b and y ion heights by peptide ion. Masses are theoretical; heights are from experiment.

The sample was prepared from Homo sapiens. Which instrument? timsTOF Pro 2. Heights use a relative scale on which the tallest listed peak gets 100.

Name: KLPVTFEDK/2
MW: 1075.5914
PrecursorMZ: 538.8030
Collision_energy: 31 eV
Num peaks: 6
262.140 23 y2
538.251 16 y4
639.298 48 y5
738.367 30 y6
835.420 100 y7
948.504 42 y8

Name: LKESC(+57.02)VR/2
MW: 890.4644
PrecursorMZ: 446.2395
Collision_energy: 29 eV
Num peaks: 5
371.229 19 b3
434.218 16 y3
521.250 63 y4
650.293 100 y5
778.388 28 y6

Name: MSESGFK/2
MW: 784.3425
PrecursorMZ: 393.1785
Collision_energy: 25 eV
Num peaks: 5
294.181 47 y2
351.203 40 y3
438.235 100 y4
567.277 65 y5
654.309 97 y6

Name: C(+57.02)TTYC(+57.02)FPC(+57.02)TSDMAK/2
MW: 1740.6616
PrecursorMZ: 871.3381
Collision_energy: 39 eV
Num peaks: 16
262.086 58 b2
349.190 92 y3
363.133 34 b3
464.217 49 y4
526.197 55 b4
551.249 64 y5
652.297 17 y6
686.227 49 b5
812.328 70 y7
833.296 35 b6
909.380 29 y8
1056.449 100 y9
1216.479 52 y10
1278.459 13 b10
1379.543 71 y11
1480.591 66 y12

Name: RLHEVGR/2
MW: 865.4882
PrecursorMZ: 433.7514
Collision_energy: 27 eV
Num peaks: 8
331.209 100 y3
407.251 18 b3
460.251 20 y4
536.294 58 b4
597.310 61 y5
635.362 53 b5
692.384 8 b6
710.394 86 y6

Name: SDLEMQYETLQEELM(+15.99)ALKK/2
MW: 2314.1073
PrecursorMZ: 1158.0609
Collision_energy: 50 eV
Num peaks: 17
275.208 17 y2
388.292 45 y3
445.193 47 b4
459.329 92 y4
576.233 80 b5
606.364 100 y5
704.292 15 b6
719.448 21 y6
867.355 77 b7
977.534 70 y8
996.398 95 b8
1097.446 15 b9
1105.592 88 y9
1218.676 41 y10
1319.724 48 y11
1448.766 15 y12
1611.830 67 y13

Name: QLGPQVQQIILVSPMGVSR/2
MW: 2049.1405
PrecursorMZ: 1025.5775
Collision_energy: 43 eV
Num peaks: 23
242.150 8 b2
361.219 14 y3
396.224 40 b4
418.241 22 y4
524.283 62 b5
549.281 15 y5
623.351 23 b6
646.334 7 y6
733.366 100 y7
751.410 30 b7
832.435 36 y8
879.468 66 b8
945.519 34 y9
992.552 25 b9
1058.603 35 y10
1105.636 16 b10
1171.687 17 y11
1218.720 42 b11
1299.745 7 y12
1317.789 32 b12
1404.821 24 b13
1427.804 25 y13
1526.872 8 y14

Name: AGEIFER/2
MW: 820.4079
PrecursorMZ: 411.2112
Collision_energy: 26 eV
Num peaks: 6
258.108 51 b3
304.162 19 y2
451.230 100 y3
564.314 95 y4
693.357 47 y5
750.378 76 y6

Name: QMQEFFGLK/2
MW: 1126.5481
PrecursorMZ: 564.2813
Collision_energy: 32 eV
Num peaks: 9
260.197 27 y2
317.218 35 y3
388.165 36 b3
464.287 82 y4
517.208 17 b4
611.355 100 y5
740.398 51 y6
868.456 40 y7
999.497 38 y8

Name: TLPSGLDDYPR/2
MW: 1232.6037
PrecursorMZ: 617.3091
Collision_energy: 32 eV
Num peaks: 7
272.172 52 y2
435.235 52 y3
550.262 100 y4
665.289 61 y5
835.394 22 y7
922.427 74 y8
1019.479 98 y9

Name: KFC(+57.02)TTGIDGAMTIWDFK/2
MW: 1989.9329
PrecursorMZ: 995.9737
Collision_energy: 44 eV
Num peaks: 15
294.181 98 y2
409.208 42 y3
436.201 31 b3
537.249 52 b4
595.287 24 y4
708.372 11 y5
809.419 100 y6
923.429 12 b8
1051.488 13 b10
1182.528 70 b11
1183.545 12 y10
1353.651 40 y12
1396.660 26 b13
1582.739 22 b14
1697.766 25 b15

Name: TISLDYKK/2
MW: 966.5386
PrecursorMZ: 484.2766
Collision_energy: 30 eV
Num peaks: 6
275.208 57 y2
438.271 63 y3
553.298 62 y4
666.382 13 y5
693.345 100 b6
753.414 91 y6

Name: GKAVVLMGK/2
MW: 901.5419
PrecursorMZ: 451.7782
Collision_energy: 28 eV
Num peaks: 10
257.161 55 b3
335.175 68 y3
356.229 25 b4
448.259 75 y4
547.327 77 y5
568.382 40 b6
646.396 100 y6
699.422 30 b7
717.433 37 y7
756.444 6 b8

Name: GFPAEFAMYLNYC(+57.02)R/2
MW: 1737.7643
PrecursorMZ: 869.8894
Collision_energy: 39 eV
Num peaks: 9
498.213 57 y3
502.230 14 b5
612.256 70 y4
725.340 100 y5
888.403 12 y6
1019.444 12 y7
1090.481 28 y8
1237.549 45 y9
1241.566 58 b11